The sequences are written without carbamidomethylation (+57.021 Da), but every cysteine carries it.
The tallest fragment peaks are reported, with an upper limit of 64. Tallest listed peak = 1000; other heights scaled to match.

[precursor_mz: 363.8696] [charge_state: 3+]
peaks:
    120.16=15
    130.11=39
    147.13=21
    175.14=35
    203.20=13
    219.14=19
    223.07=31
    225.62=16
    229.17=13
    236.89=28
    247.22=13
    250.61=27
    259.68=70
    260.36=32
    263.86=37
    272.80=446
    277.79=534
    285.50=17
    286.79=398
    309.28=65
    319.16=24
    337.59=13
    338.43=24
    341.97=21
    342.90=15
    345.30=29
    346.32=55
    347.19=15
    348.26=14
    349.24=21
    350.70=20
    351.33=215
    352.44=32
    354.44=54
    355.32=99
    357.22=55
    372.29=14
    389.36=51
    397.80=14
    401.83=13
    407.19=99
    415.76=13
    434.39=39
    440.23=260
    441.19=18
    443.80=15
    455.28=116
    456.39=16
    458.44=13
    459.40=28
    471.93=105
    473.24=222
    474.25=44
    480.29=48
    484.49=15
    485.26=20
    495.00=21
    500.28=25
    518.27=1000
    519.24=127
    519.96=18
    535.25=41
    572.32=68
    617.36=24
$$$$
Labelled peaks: 147.13 -> y_1; 259.68 -> y_4^2+; 277.79 -> b_5-H2O^2+; 286.79 -> b_5^2+; 309.28 -> y_5^2+; 351.33 -> b_6^2+; 389.36 -> y_3; 407.19 -> b_7-NH3^2+ or b_7-H2O^2+; 455.28 -> b_4-H2O; 456.39 -> b_4-H2O iso1; 473.24 -> b_4; 474.25 -> b_4 iso1; 518.27 -> y_4; 519.24 -> y_4 iso1; 572.32 -> b_5; 617.36 -> y_5
Peptide candidates: {"KGWTVEELK": "99%"}
Modified residues: none; Elemental formula: C50H80N12O15; Monoisotopic mass: 1088.5866 Da; Precursor mass error: +0.3 ppm; Intensity explained: 61%; Bond coverage: 4 of 8; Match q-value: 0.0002; Measured neutral mass: 1088.587 Da

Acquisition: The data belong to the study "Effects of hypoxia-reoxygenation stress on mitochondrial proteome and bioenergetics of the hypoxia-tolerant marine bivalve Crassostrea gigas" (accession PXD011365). Sample organism: Magallana gigas. The sample: material: gill mitochondria; extract: phosphoprotein-enriched mitochondrial proteins. Cleaved with trypsin. Expect fragment mass errors of up to 0.5 m/z.